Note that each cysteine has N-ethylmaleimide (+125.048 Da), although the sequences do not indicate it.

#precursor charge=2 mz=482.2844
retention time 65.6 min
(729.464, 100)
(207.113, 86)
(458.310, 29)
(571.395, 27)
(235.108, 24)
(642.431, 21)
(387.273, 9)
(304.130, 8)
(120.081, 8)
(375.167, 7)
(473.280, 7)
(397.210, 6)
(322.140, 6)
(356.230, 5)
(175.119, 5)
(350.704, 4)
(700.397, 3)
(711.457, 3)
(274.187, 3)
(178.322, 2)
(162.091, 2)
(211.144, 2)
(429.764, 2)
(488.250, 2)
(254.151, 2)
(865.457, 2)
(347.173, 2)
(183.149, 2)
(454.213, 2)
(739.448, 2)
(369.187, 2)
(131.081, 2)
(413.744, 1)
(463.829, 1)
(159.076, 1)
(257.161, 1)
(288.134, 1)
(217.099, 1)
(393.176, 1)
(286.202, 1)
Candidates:
1. SFSALALVR (very high)
Molecular formula: C44H74N12O12
Error: -0.7 ppm
Bonds covered: 7 of 8
Source protein: Eukaryotic translation initiation factor 3 subunit C (NIP1, A0A511KBN6)
Species: Rhodotorula toruloides
Order not fixed by the main ion series: S1-F2
Assigned peaks:
  729.464 y7
  207.113 a2
  458.310 y4
  571.395 y5
  235.108 b2
  642.431 y6
  387.273 y3
  304.130 b3-H2O
  120.081 immonium F
  375.167 b4-H2O
  473.280 prec-H2O++
  322.140 b3
  356.230 y7-H2O++
  175.119 y1
  711.457 y7-H2O
  274.187 y2
  429.764 y8-H2O++
  488.250 b5-H2O
  131.081 internal-SA-CO
  159.076 internal-SA
  257.161 y2-NH3
  217.099 b2-H2O
  393.176 b4
  286.202 y5++

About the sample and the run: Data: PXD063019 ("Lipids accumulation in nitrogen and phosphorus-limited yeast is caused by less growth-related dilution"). Species listed for the study: Yarrowia lipolytica and Rhodotorula toruloides. Experimental condition: strain: IFO0880; material: cells; method: label-free data-dependent acquisition, Orbitrap Fusion Lumos. Digest: trypsin. How were the ions fragmented? By HCD.